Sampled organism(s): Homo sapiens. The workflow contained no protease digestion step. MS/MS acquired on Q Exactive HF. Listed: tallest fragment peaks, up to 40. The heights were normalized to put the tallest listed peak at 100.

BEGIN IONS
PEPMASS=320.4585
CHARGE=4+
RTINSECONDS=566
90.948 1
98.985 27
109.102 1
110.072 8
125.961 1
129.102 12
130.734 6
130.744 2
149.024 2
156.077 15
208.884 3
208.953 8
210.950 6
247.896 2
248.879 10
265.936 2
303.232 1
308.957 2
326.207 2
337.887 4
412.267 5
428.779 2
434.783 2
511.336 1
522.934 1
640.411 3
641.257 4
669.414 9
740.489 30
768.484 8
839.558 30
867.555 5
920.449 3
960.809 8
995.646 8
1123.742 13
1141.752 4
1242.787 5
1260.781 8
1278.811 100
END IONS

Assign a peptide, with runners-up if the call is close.
RRVKEVVKKH (95%)

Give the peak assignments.
156.077 y1
412.267 y3
511.336 y4
669.414 b5
768.484 b6
867.555 b7
995.646 b8
1123.742 b9
326.207 b5-H2O++
740.489 a6
839.558 a7
1278.811 parent
110.072 Imm-H